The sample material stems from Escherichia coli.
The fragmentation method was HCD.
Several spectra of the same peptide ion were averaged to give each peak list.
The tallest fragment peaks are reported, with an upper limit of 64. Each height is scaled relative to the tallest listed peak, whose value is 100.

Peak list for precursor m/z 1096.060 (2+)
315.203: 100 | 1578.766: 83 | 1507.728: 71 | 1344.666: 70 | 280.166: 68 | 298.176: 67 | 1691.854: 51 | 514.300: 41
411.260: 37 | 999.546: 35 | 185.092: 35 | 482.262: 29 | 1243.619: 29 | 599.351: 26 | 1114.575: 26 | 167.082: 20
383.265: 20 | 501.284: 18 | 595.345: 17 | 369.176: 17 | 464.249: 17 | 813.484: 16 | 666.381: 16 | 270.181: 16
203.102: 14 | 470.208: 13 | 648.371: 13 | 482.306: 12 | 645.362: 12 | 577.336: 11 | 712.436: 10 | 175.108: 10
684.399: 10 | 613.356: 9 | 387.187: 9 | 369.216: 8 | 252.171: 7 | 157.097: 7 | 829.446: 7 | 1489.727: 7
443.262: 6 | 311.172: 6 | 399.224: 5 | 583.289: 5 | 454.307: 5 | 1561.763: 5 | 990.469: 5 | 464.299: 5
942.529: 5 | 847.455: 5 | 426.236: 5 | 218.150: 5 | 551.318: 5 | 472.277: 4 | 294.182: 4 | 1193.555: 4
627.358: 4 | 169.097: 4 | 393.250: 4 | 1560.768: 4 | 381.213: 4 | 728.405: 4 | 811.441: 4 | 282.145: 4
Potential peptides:
- TTPSIIAYTQ(+0.98)DGETLVGQPAK: 0.95
Modifications: deamidation on Q10; Chemical formula: C96H155N23O35; Calculated mass: 2190.1056 Da; Intensity explained: 70%; Backbone bonds with an ion: 15 of 20; From protein: Chaperone protein DnaK (dnaK, P0A6Y8); Position in protein: 35-55; Protein's organism: Escherichia coli
Assigned peaks:
| m/z | ion |
|---|---|
| 218.150 | y2 +AK |
| 315.203 | y3 +P |
| 443.262 | y4 +Q |
| 599.351 | y6 +VG |
| 712.436 | y7 +L |
| 813.484 | y8 +T |
| 942.529 | y9 +E |
| 999.546 | y10 +G |
| 1114.575 | y11 +D |
| 1243.619 | y12 +Q(+0.98) |
| 1344.666 | y13 +T |
| 1507.728 | y14 +Y |
| 1578.766 | y15 +A |
| 203.102 | b2 +TT |
| 387.187 | b4 +PS |
| 613.356 | b6 +II |
| 684.399 | b7 +A |
| 847.455 | b8 +Y |
| 298.176 | y3-NH3 |
| 426.236 | y4-NH3 |
| 1489.727 | y14-H2O |
| 1560.768 | y15-H2O |
| 185.092 | b2-H2O |
| 282.145 | b3-H2O |
| 369.176 | b4-H2O |
| 482.262 | b5-H2O |
| 595.345 | b6-H2O |
| 666.381 | b7-H2O |
| 829.446 | b8-H2O |
| 175.108 | a2 |
| 157.097 | internal VG |
| 169.097 | internal PA |
| 270.181 | internal LVG |
| 399.224 | internal TPSI |
| 411.260 | internal PSII |
| 645.362 | internal PSIIAY |
| 1561.763 | y15-H2O M+1 |